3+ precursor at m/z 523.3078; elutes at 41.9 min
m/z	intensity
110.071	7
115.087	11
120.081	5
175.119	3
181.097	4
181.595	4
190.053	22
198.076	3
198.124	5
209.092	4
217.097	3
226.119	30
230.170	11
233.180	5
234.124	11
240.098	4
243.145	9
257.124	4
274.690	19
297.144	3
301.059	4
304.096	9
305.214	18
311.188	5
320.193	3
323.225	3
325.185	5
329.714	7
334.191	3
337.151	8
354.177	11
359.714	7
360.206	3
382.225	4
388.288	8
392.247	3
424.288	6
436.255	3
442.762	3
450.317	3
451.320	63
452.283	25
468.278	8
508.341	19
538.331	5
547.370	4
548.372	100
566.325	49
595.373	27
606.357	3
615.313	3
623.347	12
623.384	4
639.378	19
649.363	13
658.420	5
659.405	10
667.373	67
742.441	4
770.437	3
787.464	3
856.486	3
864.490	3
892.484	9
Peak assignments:
- 120.081: F immonium
- 198.124: int PQ-CO
- 226.119: int PQ
- 257.124: int QQ
- 274.690: y2 2+
- 305.214: whole tag
- 354.177: int PQQ
- 424.288: a1
- 442.762: y5-NH3 2+
- 451.320: y1
- 452.283: b1
- 538.331: a2
- 548.372: y2
- 566.325: b2
- 639.378: a3
- 649.363: b3-H2O
- 658.420: y3-H2O
- 659.405: y3-NH3
- 667.373: b3
- 787.464: y4-NH3
- 864.490: a5
- 892.484: b5
Best hit: [TMTpro]-FNTPQQPK[TMTpro]
ID confidence: 99%
Mods: a TMTpro tag on the N-terminus and a TMTpro tag on K8 | Elemental formula: C59[13C]14H116N14[15N]4O19 | Calculated mass: 1566.9015 Da | Precursor mass error: +0.0 ppm | Explained intensity: 64% | Bond coverage: 6 of 7 | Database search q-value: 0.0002 | Source protein: Obg-like ATPase 1 (Ola1, Q9CZ30) | Protein's organism: Mus musculus | Neutral mass: 1566.902 Da | Order not shown by the fragments: P4-Q5

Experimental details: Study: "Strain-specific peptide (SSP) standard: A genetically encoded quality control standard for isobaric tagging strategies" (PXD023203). Material from Mus musculus was analysed. Experimental condition: material: liver; mixed channels: liver from 8 mouse strains (129S1/SvImJ, A/J, C57BL/6J, CAST/EiJ, NOD/ShiLtJ, NZO/HlLtJ, PWK/PhJ, WSB/EiJ). The proteins were cleaved with trypsin. Note that the data were acquired on Orbitrap Eclipse with HCD fragmentation.